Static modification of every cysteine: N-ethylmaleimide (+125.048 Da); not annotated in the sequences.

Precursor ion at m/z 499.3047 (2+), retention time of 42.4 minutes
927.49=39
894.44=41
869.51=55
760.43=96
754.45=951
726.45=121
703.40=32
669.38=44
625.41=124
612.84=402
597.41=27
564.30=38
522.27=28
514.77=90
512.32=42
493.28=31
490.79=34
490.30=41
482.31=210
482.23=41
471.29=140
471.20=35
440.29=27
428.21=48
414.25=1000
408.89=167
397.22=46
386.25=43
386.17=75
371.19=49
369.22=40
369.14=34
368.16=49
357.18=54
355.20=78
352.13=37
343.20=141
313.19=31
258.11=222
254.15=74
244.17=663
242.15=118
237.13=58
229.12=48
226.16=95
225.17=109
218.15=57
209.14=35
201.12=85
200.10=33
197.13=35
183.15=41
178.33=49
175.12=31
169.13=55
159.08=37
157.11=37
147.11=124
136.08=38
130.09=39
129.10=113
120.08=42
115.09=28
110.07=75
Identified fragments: [(147.11, "y1 +K"), (244.17, "y2 +P"), (512.32, "b4"), (625.41, "b5 +L"), (754.45, "b6 +E"), (129.10, "y1-H2O"), (130.09, "y1-NH3"), (226.16, "y2-H2O"), (355.20, "y3-H2O"), (597.41, "a5"), (726.45, "a6"), (490.30, "p-H2O^2+"), (490.79, "p-NH3^2+")]
Candidate: RIELLEPK, 0.90
Elemental formula: C45H80N12O13; Theoretical neutral mass: 996.5968 Da; Bond coverage: 4 of 7; From protein: Glycosyl transferase (FGENESH: predicted gene_5.516, A0A0K3CF00); Residues: 66-73; Order not fixed by the main ion series: R1-L4

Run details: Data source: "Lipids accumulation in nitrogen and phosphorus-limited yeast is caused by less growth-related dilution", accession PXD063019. Organisms in this study: Yarrowia lipolytica and Rhodotorula toruloides. Conditions of this sample: strain: IFO0880; material: cells; method: label-free data-dependent acquisition, Orbitrap Fusion Lumos. Peptides were produced with trypsin as the protease. Frag. method: HCD.